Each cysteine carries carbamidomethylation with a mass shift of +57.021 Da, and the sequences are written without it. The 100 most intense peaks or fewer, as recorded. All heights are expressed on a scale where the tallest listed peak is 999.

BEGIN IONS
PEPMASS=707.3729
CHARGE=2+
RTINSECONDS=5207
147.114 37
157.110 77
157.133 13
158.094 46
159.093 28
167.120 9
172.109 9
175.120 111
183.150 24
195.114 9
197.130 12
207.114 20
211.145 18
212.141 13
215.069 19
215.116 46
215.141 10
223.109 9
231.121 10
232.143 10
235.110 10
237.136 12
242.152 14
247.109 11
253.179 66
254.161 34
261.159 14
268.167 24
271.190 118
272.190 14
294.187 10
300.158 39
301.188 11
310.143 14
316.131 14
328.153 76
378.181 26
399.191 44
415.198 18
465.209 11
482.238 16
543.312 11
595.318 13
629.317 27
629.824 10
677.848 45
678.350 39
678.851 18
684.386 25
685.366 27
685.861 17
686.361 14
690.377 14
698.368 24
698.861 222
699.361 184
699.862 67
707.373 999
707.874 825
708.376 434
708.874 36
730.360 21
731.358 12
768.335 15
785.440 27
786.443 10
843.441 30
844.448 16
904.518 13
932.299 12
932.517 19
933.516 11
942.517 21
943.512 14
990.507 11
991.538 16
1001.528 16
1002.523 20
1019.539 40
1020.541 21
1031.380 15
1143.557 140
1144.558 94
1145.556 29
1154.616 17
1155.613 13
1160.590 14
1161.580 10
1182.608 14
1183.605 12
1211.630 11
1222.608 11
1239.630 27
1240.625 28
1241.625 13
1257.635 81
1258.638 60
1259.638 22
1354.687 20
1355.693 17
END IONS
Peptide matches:
* RPW(+31.99)VLTFSYGR: fairly confident, 90%
Modified residues: dioxidation on W3; Calculated monoisotopic mass: 1412.7201 Da; Precursor mass error: +7.9 ppm; Matched intensity: 82%; Backbone bonds with an ion: 10 of 10; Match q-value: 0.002
Labelled peaks:
- 707.37: p²⁺
- 707.87: p²⁺+i
- 708.38: p²⁺+2i
- 698.86: p-NH3²⁺
- 699.36: p-NH3²⁺+i
- 1143.56: y9-NH3
- 175.12: y1
- 1144.56: y9-NH3+i
- 1257.64: y10
- 157.11: y1-H2O
- 699.86: p-NH3²⁺+2i
- 1258.64: y10+i
- 158.09: y1-NH3
- 215.12: y2-NH3
- 1019.54: b8
- 708.87: p²⁺+3i
- 254.16: b2
- 843.44: y7
- 1145.56: y9-NH3+2i
- 159.09: imm. W
- 1240.63: y10-NH3
- 785.44: b6
- 629.32: y5
- 1239.63: b10
- 378.18: y3-NH3
- 684.39: b5
- 698.37: p-H2O²⁺
- 1259.64: y10+2i
- 1020.54: b8+i
- 730.36: y6
- 942.52: y8
- 207.11: FS-CO internal
- 1002.52: b8-NH3
- 932.52: b7
- 415.20: PW(+31.99)V internal
- 1154.62: a9
- 844.45: y7+i
- 991.54: a8
- 1001.53: b8-H2O
- 482.24: y4
- 943.51: y8+i
- 1160.59: y9
- 1182.61: b9
- 316.13: PW(+31.99) internal
- 1241.63: y10-NH3+i
- 1155.61: a9+i
- 197.13: LT-H2O internal
- 237.14: b2-NH3
- 1183.61: b9+i
- 731.36: y6+i
- 465.21: y4-NH3
- 1211.63: a10
- 1222.61: b10-NH3
- 933.52: b7+i
- 232.14: y2
- 235.11: FS internal
- 786.44: b6+i
- 215.14: LT internal

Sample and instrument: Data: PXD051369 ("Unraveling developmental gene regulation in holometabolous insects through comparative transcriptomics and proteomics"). The specimen is from Bombyx mori. Experimental condition: material: whole animal; time: egg, freshly laid (white); stage: egg. Digestion: trypsin. The measurements used Orbitrap Exploris 480 as the mass spectrometer and HCD for fragmentation.